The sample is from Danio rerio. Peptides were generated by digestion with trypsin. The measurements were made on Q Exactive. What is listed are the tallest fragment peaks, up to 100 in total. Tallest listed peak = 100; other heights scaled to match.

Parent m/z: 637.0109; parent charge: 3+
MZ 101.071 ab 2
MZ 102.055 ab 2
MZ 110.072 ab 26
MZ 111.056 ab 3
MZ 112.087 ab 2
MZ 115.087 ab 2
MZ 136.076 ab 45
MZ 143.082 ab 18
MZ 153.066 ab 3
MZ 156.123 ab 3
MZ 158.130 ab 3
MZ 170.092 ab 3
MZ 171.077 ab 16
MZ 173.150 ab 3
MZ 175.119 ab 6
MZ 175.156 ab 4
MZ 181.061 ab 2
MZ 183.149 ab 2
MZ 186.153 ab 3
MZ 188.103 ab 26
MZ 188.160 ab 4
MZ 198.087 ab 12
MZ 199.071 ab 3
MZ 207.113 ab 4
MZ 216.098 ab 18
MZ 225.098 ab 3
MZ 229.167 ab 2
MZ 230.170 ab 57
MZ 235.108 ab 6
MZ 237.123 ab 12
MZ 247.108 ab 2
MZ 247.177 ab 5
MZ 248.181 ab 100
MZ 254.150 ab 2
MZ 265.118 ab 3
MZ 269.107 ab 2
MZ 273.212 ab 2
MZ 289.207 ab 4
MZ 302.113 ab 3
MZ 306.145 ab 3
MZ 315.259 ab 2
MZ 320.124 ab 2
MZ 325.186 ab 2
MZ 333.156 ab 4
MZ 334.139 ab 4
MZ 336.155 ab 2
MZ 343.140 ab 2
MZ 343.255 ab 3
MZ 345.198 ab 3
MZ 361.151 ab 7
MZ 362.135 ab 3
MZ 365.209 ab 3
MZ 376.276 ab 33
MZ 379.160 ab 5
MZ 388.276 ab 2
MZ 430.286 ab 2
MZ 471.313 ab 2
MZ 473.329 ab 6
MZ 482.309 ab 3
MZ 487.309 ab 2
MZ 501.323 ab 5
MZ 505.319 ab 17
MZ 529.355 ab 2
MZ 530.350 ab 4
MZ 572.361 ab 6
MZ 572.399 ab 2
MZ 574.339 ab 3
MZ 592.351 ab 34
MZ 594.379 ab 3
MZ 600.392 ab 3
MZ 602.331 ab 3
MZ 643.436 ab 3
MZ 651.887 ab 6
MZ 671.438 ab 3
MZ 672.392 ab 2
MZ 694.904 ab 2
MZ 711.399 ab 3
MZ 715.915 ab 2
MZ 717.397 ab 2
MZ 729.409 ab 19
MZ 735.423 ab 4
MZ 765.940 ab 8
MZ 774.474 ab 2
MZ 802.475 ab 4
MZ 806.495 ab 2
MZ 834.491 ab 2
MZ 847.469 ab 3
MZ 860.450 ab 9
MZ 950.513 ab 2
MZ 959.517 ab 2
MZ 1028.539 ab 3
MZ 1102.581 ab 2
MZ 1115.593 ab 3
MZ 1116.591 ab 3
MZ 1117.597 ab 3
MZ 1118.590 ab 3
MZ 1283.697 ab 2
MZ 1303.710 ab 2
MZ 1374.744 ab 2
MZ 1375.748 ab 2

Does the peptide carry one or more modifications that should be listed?
Yes, this peptide carries a TMT 6/10/11-plex tag on the N-terminus and a TMT 6/10/11-plex tag on K13.

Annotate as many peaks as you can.
376.276 y1+ +K[+229.1629]
505.319 y2+ +E
592.351 y3+ +S
729.409 y4+ +H
365.209 y4++
860.450 y5+ +M
959.517 y6+ +V
950.513 b7+
487.309 y2-H2O+
574.339 y3-H2O+
711.399 y4-H2O+
1028.539 y7-H2O+
1283.697 y10-H2O+
306.145 int YAA
336.155 int TYA
102.055 imm. E
110.072 imm. H
136.076 imm. Y
230.170 cleaved tag

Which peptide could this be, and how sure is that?
[+229.1629]-NTYAALSVMHSEK[+229.1629]
Assignment confidence: secure

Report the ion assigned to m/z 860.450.
m/z 860.450 is y5+: the last 5 residues (MHSEK), charge 1+.